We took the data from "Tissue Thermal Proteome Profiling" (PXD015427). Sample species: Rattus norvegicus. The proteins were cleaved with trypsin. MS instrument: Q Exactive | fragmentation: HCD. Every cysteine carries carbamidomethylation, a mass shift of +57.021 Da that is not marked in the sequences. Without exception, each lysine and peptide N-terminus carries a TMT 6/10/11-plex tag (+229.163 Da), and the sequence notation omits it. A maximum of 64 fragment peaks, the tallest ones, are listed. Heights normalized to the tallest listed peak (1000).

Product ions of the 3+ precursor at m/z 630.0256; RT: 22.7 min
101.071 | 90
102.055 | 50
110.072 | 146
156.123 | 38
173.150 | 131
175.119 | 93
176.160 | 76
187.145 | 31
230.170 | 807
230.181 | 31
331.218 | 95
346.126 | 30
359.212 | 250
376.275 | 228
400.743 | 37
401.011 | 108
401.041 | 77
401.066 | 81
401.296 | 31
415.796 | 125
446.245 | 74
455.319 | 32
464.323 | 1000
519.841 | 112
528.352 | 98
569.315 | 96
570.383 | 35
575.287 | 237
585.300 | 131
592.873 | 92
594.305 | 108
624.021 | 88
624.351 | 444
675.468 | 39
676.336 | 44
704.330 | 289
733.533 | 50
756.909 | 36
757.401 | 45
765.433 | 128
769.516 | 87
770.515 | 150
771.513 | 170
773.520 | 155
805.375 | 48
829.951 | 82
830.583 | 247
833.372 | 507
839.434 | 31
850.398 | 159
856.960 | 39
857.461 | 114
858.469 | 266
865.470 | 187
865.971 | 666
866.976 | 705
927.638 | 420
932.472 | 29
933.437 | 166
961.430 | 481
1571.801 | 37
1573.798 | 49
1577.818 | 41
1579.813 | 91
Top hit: ESEEEQPPKK
ID confidence: secure, 99%
Modifications: only the fixed ones | Theoretical neutral mass: 1887.0558 Da | Protein: Protein DEK (Dek, Q6AXS3) | Location: 252-261 | Organism: Rattus norvegicus | Residues the ladder does not order: none
Explained peaks:
mz,ion
101.071,immonium Q
102.055,immonium E
230.170,cleaved tag
331.218,a1
346.126,int. SEE
359.212,b1
376.275,y1
415.796,y3^2
446.245,b2
455.319,int. PK
464.323,y4^2
519.841,y5-17^2
528.352,y5^2
575.287,b3
592.873,y6^2
624.021,precursor-18^3
624.351,precursor-17^3
676.336,a4
704.330,b4
733.533,y2
765.433,y9^2
805.375,a5
830.583,y3
833.372,b5
927.638,y4
933.437,a6
961.430,b6